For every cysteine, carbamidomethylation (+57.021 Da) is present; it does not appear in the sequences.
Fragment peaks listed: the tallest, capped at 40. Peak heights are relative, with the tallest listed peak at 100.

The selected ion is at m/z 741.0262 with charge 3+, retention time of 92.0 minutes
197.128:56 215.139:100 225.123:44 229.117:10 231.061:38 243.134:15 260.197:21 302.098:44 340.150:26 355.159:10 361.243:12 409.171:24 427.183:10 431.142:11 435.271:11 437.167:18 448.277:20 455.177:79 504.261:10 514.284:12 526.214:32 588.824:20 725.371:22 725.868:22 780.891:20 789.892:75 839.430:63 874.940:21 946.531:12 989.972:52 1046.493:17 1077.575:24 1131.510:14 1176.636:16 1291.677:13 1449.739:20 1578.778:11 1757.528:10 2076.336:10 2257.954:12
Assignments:
m/z 215.14: a2
m/z 225.12: b2-18
m/z 229.12: LD internal
m/z 231.06: DD internal
m/z 243.13: b2
m/z 260.20: y2
m/z 302.10: DDA internal
m/z 340.15: b3-18
m/z 361.24: y3
m/z 448.28: y4
m/z 455.18: b4-18
m/z 526.21: b5-18
m/z 588.82: y10^2
m/z 725.37: y13^2
m/z 725.87: y13^2+i
m/z 780.89: y14-18^2
m/z 789.89: y14^2
m/z 839.43: y15^2
m/z 874.94: y16^2
m/z 946.53: y8
m/z 989.97: y18^2
m/z 1077.58: y9
m/z 1176.64: y10
m/z 1291.68: y11
m/z 1449.74: y13
m/z 1578.78: y14
Candidates: {"ELDDAVESADVMNREVSTLK": "99%"}
Formula: C91H153N25O37S
Calculated mass: 2220.0580 Da
Error: -0.5 ppm
Explained intensity: 79%
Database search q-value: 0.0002
Protein match: Myosin-9 (MYH9, A0A671YDP7)
Stretches of unproven order: E1-L2, S8-A9, N13-V16, L19-K20

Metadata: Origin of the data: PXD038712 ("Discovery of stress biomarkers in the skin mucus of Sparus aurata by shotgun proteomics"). The origin of the sample is Sparus aurata. Experimental condition: material: skin mucus; treatment: hypoxia. Digest: trypsin. MS/MS acquired on Q Exactive.